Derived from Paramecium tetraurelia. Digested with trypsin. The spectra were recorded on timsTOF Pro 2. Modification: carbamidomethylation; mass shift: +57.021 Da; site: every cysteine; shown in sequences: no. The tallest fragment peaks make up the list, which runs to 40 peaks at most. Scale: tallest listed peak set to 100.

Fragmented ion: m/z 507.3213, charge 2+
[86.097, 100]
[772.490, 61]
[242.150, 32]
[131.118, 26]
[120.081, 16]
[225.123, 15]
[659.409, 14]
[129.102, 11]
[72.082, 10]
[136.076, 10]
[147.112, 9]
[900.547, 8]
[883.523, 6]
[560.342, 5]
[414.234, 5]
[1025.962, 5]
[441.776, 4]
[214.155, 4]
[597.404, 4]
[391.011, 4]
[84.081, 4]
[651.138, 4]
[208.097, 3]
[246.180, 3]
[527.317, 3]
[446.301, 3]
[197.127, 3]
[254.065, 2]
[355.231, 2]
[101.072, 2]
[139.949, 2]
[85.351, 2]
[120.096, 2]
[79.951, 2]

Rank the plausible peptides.
- IQLVNSLVK - almost certain, 99%

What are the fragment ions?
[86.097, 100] immonium L/I
[772.490, 61] y_7
[242.150, 32] b_2
[131.118, 26] ?
[120.081, 16] ?
[225.123, 15] b_2-NH3
[659.409, 14] y_6
[129.102, 11] y_1-H2O
[72.082, 10] immonium V
[136.076, 10] ?
[147.112, 9] y_1
[900.547, 8] y_8
[883.523, 6] y_8-NH3
[560.342, 5] y_5
[414.234, 5] int(LVNS)
[1025.962, 5] ?
[441.776, 4] y_8-H2O²⁺
[214.155, 4] a_2
[597.404, 4] ?
[391.011, 4] ?
[84.081, 4] immonium K-NH3
[651.138, 4] ?
[208.097, 3] ?
[246.180, 3] y_2
[527.317, 3] ?
[446.301, 3] y_4
[197.127, 3] ?
[254.065, 2] ?
[355.231, 2] b_3
[101.072, 2] immonium Q
[139.949, 2] ?
[85.351, 2] ?
[120.096, 2] ?
[79.951, 2] ?